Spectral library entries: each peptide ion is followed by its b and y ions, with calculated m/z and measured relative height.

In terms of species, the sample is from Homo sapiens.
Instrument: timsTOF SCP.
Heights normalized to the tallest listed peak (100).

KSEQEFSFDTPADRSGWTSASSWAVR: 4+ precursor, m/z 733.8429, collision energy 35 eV
266.156/41 <y4++>
345.177/32 <b3>
345.224/26 <y3>
353.188/100 <y6++>
418.693/49 <b7++>
432.222/56 <y8++>
473.235/24 <b4>
492.227/39 <b8++>
531.304/41 <y4>
549.741/53 <b9++>
600.264/52 <b10++>
602.278/63 <b5>
604.296/13 <y11++>
618.336/46 <y5>
705.368/58 <y6>
749.346/36 <b6>
776.405/35 <y7>
818.895/48 <y15++>
836.378/57 <b7>
863.389/38 <b15++>
863.437/37 <y8>
867.421/53 <y16++>
891.900/43 <b16++>
917.945/34 <y17++>
964.485/7 <y9>
975.459/38 <y18++>
983.447/21 <b8>
984.940/15 <b17++>
1048.993/30 <y19++>
1098.474/19 <b9>
1114.498/6 <b20++>
1201.530/15 <b22++>

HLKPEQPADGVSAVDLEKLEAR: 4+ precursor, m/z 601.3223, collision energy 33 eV
246.156/70 <y2>
367.203/100 <b6++>
375.199/66 <y3>
429.756/69 <y7++>
487.269/82 <y8++>
488.283/94 <y4>
508.762/100 <b9++>
537.272/83 <b10++>
616.378/65 <y5>
745.420/37 <y6>
751.396/94 <y14++>
835.441/68 <y16++>
858.504/27 <y7>
973.531/48 <y8>
1072.600/31 <y9>

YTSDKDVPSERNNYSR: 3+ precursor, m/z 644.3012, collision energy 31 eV
265.118/35 <b2>
352.150/62 <b3>
405.204/95 <y6++>
513.242/76 <y8++>
539.257/97 <y4>
561.751/100 <b10++>
561.768/98 <y9++>
611.302/68 <y10++>
668.816/94 <y11++>
710.299/51 <b6>
732.863/85 <y12++>
790.377/23 <y13++>
809.368/22 <b7>
833.893/52 <y14++>
884.416/59 <y15++>
993.452/21 <b9>

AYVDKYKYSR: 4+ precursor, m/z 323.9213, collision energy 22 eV
262.151/25 <y2>
277.158/54 <y4++>
422.737/75 <y6++>
425.214/54 <y3>
480.251/63 <y7++>
529.785/80 <y8++>
553.309/72 <y4>
716.373/100 <y5>
844.468/33 <y6>

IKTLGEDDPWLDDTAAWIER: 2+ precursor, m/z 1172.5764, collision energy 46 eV
242.186/54 <b2>
304.162/50 <y2>
417.246/59 <y3>
456.318/75 <b4>
603.325/100 <y4>
642.382/49 <b6>
674.362/33 <y5>
757.409/25 <b7>
846.447/21 <y7>
872.436/39 <b8>
961.474/18 <y8>
969.489/40 <b9>
1076.501/41 <y9>
1472.717/13 <y12>

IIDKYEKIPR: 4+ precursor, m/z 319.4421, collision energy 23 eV
272.172/12 <y2>
467.279/10 <y7++>
513.351/85 <y4>
642.393/100 <y5>
805.457/56 <y6>